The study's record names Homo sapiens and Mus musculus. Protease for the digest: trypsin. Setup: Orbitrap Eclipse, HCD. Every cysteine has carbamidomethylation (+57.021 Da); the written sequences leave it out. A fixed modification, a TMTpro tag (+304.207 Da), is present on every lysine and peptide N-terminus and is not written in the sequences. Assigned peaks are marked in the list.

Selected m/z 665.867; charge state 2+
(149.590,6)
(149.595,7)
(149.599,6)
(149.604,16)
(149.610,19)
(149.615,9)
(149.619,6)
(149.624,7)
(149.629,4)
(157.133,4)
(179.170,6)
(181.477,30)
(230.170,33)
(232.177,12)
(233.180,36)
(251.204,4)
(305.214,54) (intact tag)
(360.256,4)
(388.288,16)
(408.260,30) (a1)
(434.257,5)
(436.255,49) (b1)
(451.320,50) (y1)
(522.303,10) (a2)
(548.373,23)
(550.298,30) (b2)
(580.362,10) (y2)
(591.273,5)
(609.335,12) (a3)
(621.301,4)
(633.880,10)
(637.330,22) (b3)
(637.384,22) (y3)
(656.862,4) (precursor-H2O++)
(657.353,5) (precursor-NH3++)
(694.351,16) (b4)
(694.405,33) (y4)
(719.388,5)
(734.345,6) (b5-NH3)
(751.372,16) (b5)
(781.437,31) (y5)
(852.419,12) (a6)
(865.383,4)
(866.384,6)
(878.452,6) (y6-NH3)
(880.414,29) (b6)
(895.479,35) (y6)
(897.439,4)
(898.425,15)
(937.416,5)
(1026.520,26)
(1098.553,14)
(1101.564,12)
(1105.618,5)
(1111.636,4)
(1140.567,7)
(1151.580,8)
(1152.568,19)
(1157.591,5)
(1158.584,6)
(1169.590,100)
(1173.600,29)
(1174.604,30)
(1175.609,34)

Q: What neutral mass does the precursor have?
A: Mass (neutral) 1329.719 Da, computed as (m/z − 1.00728) × 2.

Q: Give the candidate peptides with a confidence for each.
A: MNSGGEK
P(correct): 99%

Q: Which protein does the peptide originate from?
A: Rap guanine nucleotide exchange factor 4 (Rapgef4, Q9EQZ6, Mus musculus), residues 714 to 720.

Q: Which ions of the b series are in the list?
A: b1, b2, b3, b4, b5 and b6.

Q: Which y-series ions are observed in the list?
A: y1, y2, y3, y4, y5 and y6.